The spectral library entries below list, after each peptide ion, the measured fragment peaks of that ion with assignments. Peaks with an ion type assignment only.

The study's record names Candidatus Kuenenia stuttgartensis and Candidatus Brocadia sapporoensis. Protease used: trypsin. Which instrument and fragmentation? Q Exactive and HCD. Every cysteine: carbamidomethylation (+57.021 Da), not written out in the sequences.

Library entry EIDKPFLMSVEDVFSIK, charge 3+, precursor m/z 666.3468
	(1154.574,17) [y10]
	(1043.520,11) [b9-H2O]
	(1023.532,63) [y9]
	(936.501,35) [y8]
	(843.459,19) [b7]
	(837.433,96) [y7]
	(825.448,50) [b7-H2O]
	(819.422,21) [y7-H2O]
	(712.364,59) [b6-H2O]
	(708.391,54) [y6]
	(593.364,50) [y5]
	(494.296,74) [y4]
	(489.252,17) [internal PFLM]
	(488.249,12) [internal DKPF]
	(486.306,19) [internal KPFL]
	(449.202,10) [internal DVFS]
	(431.176,19) [internal SVED]
	(358.211,75) [internal PFL]
	(347.228,70) [y3]
	(344.144,41) [internal VED]
	(340.149,17) [b3-H2O]
	(326.134,14) [internal VED-H2O]
	(316.149,10) [internal SVE]
	(298.139,10) [internal SVE-H2O]
	(260.196,30) [y2]
	(245.128,100) [internal PF]
	(245.076,26) [internal ED]
	(244.128,26) [internal DK]
	(243.133,11) [b2]
	(235.107,12) [internal FS]
	(229.118,10) [internal ID]
	(225.123,12) [b2-H2O]
	(219.079,14) [internal MS]
	(217.133,67) [internal PF-CO]
	(215.138,78) [a2]
	(215.102,19) [internal DV]
	(201.123,15) [internal SI]
	(201.069,18) [internal MS-H2O]
	(191.084,15) [internal MS-CO]
	(187.107,42) [internal SV]
	(173.128,18) [internal SI-CO]
	(159.112,83) [internal SV-CO]
	(147.112,62) [y1]
	(130.086,33) [y1-NH3]
	(129.102,87) [y1-H2O]
	(120.081,89) [imm F]
Reliability: 0.99